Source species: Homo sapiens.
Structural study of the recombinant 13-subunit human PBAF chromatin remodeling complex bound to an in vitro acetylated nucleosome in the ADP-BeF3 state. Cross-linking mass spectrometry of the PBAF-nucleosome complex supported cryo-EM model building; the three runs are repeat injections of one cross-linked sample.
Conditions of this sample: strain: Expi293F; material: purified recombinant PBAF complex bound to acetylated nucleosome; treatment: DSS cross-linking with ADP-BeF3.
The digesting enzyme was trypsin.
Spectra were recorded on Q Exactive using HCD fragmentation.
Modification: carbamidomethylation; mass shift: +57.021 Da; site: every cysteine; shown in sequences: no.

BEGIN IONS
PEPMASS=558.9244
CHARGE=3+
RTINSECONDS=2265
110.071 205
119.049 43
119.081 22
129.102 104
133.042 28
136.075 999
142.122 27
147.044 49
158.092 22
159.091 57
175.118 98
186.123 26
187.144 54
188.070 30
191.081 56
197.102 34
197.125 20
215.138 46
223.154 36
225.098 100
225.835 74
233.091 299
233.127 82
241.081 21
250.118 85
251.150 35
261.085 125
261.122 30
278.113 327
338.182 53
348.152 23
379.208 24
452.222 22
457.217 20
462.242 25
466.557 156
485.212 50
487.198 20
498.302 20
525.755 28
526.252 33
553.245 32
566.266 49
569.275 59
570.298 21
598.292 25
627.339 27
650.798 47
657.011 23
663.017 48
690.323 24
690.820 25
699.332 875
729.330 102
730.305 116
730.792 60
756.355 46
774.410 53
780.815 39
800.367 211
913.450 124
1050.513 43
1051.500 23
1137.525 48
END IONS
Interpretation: YNPYSHLAYNNYR
Confidence: 0.99
Other possibilities: none
Modified residues: none
Calculated monoisotopic mass: 1673.7587 Da
Matched intensity: 72%
Cleavages seen: 11 of 12
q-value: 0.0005
Source protein: SWI/SNF-related matrix-associated actin-dependent regulator of chromatin subfamily E member 1 (SMARCE1, Q969G3)
Position in protein: 28-40
Taxon: Homo sapiens
Order not shown by the fragments: P3-Y4
Interpreted peaks:
mz,ion
110.071,Imm-H
136.075,Imm-Y
158.092,y1-NH3
175.118,y1
197.102,internal SH-CO
223.154,internal HL-CO
225.098,internal SH
233.127,internal PY-CO
250.118,a2
251.150,internal HL
261.085,b2-NH3
261.122,internal PY
278.113,b2
338.182,y2
348.152,internal PYS
452.222,y3
466.557,y11^3
485.212,internal PYSH
525.755,y8^2
526.252,y8^2 iso1
553.245,precursor-NH3^3
566.266,y4
569.275,y9^2
690.323,y11-H2O^2
690.820,y11-NH3^2
699.332,y11^2
729.330,y5
756.355,y12^2
800.367,y6
913.450,y7
1050.513,y8